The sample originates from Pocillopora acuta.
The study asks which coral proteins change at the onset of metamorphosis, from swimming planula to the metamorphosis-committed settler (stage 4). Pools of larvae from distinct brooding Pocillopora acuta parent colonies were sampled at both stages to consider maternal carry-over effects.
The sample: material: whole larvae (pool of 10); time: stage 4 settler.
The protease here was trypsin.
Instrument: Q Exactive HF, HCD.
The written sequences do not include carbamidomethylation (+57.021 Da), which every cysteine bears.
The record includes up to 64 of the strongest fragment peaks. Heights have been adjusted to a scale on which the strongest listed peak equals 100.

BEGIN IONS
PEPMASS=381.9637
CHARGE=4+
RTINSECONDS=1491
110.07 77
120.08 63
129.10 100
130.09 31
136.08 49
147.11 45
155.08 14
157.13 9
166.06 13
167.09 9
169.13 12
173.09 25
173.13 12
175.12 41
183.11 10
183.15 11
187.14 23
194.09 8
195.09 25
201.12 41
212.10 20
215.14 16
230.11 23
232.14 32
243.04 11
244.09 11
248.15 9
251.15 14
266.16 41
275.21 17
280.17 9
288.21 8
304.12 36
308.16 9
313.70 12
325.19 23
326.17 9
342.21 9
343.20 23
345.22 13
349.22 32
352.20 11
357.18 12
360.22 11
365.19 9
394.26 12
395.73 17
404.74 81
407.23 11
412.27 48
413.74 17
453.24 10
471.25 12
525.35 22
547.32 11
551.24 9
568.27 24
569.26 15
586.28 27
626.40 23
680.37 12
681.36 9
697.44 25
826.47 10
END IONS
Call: QTIQDLEATIHKK, 99%
Elemental formula: C66H113N19O22
Theoretical neutral mass: 1523.8308 Da
Matched intensity: 64%
Residues the ladder does not order: Q1-T2
Interpreted peaks: immonium H 110.07 | y1-H2O 129.10 | y1-NH3 130.09 | y1 147.11 | AT-H2O internal 155.08 | AT internal 173.09 | TI-CO internal 187.14 | b2-H2O 212.10 | TI internal 215.14 | b2 230.11 | QD internal 244.09 | IH internal 251.15 | HK internal 266.16 | y2 275.21 | y5^2 313.70 | b3-H2O 325.19 | b3-NH3 326.17 | b3 343.20 | y6^2 349.22 | y9^3 352.20 | IQD internal 357.18 | y3-H2O 394.26 | y7-H2O^2 404.74 | y3 412.27 | y7^2 413.74 | b4-H2O 453.24 | b4 471.25 | y4 525.35 | b5-H2O 568.27 | b5-NH3 569.26 | b5 586.28 | y5 626.40 | b6-H2O 681.36 | y6 697.44 | y7 826.47